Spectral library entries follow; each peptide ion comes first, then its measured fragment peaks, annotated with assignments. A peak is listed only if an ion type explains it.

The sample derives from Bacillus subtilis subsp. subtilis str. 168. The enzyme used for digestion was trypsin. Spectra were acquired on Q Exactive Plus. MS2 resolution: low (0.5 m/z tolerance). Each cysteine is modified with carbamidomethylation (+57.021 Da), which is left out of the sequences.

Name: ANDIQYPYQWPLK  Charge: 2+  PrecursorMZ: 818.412
```
[301.23,5] = b3
[357.30,10] = y3
[386.21,5] = a4
[397.23,2] = b4-NH3
[414.23,6] = b4
[542.22,11] = b5
[543.35,14] = y4
[671.38,7] = y5
[688.20,13] = b6-NH3
[705.32,30] = b6
[931.51,100] = y7
[932.36,7] = y7 isotope
[965.54,2] = b8
[1076.43,4] = b9-NH3
[1093.42,11] = b9
[1094.58,72] = y8
[1095.61,3] = y8 isotope
[1204.67,2] = y9-H2O
[1205.64,9] = y9-NH3
[1222.68,42] = y9
[1262.53,3] = b10-NH3
[1279.53,18] = b10
[1335.72,4] = y10
[1450.86,2] = y11
```
Probability correct: 99%

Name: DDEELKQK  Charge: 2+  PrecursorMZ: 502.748
```
[147.17,2] = y1
[213.08,2] = b2-H2O
[230.97,17] = b2
[257.16,13] = y2-H2O
[258.22,19] = y2-NH3
[275.24,13] = y2
[342.13,5] = b3-H2O
[360.06,10] = b3
[378.97,100] = y6-H2O++
[387.91,41] = y6++
[403.27,19] = y3
[436.47,15] = y7-H2O++
[445.42,99] = y7++
[471.14,9] = b4-H2O
[516.35,21] = y4
[517.45,5] = y4 isotope
[602.21,8] = b5
[603.33,3] = b5 isotope
[627.35,9] = y5-H2O
[645.36,26] = y5
[646.47,9] = y5 isotope
[774.52,15] = y6
[775.48,4] = y6 isotope
[840.38,5] = b7-H2O
[858.49,12] = b7
[859.46,6] = b7 isotope
```
Probability correct: 99%